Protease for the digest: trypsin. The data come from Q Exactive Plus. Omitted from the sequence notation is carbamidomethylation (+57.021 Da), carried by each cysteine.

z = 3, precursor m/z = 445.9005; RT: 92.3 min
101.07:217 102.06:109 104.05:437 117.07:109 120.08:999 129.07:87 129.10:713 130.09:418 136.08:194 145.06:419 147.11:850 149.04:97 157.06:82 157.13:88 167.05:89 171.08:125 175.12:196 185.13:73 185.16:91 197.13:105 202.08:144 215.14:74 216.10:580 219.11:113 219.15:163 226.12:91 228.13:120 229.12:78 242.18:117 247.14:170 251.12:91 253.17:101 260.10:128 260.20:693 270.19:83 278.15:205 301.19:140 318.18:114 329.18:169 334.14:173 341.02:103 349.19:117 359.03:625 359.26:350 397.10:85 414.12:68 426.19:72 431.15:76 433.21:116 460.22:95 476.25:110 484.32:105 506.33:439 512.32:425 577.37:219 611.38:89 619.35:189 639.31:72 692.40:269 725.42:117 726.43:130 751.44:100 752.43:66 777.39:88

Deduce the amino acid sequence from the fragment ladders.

Converting the precursor at m/z 445.9005 (3+) to neutral mass gives 1334.680 Da.

y ladder (C-terminus first), start = water + proton (19.018):
y1 147.11: +128.09 = K
y2 260.20: +113.09 = L/I
y3 359.26: +99.06 = V
y4 506.33: +147.07 = F
y5 577.37: +71.04 = A
y6 692.40: +115.03 = D
From the final y ion to the whole peptide (MH+): 643.29 = unidentified residues

The b series goes from the N-terminus, and its starting value is a proton (1.007):
b2 145.06: +144.05 = possibly G + S (order not shown)
b3 216.10: +71.04 = A
b4 329.18: +113.08 = L/I

Across the two ladders, b 329.18 to the complement of y 692.40: 315.11 = possibly E + W (order not shown)

The steps fix [144.05 Da]AL[315.11 Da]DAFVLK, where a mass stands for residues that they leave open. L = Leu or Ile.

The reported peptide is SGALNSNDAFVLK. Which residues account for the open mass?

SG accounts for the 144.05 gap (calc. 144.053).
NSN accounts for the 315.11 gap (calc. 315.118).
Calculated mass 1334.683 Da; observed 1334.680 Da.

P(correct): 99%
Fragment annotation: 101.07 [int. GA-28]; 117.07 [a(2)]; 120.08 [imm F]; 129.07 [int. GA]; 129.10 [y(1)-18]; 130.09 [y(1)-17]; 145.06 [b(2)]; 147.11 [y(1)]; 157.13 [int. AL-28]; 185.13 [int. AL]; 202.08 [int. NS]; 216.10 [b(3)]; 219.11 [int. AF]; 219.15 [int. FV-28]; 228.13 [int. LN]; 242.18 [y(2)-18]; 247.14 [int. FV]; 260.20 [y(2)]; 301.19 [a(4)]; 318.18 [int. AFV]; 329.18 [b(4)]; 334.14 [int. DAF]; 359.26 [y(3)]; 426.19 [b(5)-17]; 431.15 [int. NSND]; 433.21 [int. DAFV]; 506.33 [y(4)]; 577.37 [y(5)]; 692.40 [y(6)]